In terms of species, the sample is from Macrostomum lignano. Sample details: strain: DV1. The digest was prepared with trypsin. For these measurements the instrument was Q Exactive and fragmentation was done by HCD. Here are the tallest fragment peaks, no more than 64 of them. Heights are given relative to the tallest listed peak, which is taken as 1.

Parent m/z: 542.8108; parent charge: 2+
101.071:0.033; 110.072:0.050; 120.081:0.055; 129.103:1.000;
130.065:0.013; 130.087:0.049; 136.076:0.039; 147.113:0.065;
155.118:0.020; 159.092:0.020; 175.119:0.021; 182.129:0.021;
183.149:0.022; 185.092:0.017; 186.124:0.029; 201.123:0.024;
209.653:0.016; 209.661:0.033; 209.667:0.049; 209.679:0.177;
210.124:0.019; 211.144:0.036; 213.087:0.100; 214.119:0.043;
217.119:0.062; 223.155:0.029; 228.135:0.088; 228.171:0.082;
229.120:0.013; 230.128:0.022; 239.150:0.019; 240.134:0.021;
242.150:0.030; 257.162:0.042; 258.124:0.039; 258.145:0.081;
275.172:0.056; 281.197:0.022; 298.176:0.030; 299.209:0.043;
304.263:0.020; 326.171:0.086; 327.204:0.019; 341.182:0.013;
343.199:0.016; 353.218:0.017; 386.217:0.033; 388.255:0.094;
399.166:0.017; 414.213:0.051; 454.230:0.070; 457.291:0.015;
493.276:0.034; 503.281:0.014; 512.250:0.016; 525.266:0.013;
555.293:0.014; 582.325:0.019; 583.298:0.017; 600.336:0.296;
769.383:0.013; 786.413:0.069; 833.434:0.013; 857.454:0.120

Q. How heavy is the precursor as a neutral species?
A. By the relation M = (m/z − 1.00728) × 2, M is 1083.607 Da.

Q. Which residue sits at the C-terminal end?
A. K = lysine.

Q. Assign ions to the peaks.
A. 101.071: imm(Q); 129.103: y(1)-H2O; 130.087: y(1)-NH3; 147.113: y(1); 159.092: imm(W); 211.144: b(2)-NH3; 228.171: b(2); 257.162: y(2)-H2O; 258.145: y(2)-NH3; 275.172: y(2); 281.197: b(3)-H2O; 299.209: b(3); 326.171: internal PDI; 386.217: internal KAW; 388.255: y(3); 399.166: internal WPD; 454.230: internal PDIQ; 493.276: y(8)++; 503.281: y(4); 512.250: internal WPDI; 582.325: y(5)-H2O; 600.336: y(5); 769.383: y(6)-NH3; 786.413: y(6); 857.454: y(7)

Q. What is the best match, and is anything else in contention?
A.
1. VKAWPDIQK | almost certain, 99%

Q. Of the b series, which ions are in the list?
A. b2 and b3.